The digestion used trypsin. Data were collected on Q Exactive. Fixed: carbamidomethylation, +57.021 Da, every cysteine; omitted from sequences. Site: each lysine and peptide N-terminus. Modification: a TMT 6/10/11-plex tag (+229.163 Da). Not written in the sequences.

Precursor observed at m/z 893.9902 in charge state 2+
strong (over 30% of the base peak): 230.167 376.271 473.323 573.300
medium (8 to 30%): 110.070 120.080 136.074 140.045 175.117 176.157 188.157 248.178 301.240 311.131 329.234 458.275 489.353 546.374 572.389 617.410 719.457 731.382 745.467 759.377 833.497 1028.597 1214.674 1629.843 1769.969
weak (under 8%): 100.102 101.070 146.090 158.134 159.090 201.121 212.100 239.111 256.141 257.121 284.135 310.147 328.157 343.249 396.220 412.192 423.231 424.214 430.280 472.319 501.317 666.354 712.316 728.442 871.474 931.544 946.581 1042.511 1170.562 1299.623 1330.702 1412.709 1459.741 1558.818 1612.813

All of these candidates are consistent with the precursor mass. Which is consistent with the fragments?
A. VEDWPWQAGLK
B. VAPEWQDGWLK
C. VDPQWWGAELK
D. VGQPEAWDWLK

Choice A, VEDWPWQAGLK. Matches among the b and y ions: 14 for A, 3 for B, 3 for C and 3 for D.

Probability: 99%
Annotated peaks: y1 at 376.271, y2 at 489.353, y3 at 546.374, y4 at 617.410, y5 at 745.467, y6 at 931.544, y7 at 1028.597, y8 at 1214.674, b1 at 329.234, b2 at 458.275, b3 at 573.300, b4 at 759.377, b6 at 1042.511, b7 at 1170.562, y5-NH3 at 728.442, a1 at 301.240, a2 at 430.280, a4 at 731.382, internal WP-CO at 256.141, internal QAG at 257.121, internal WP at 284.135, internal PWQ at 412.192, immonium Q at 101.070, immonium W at 159.090, whole tag at 230.167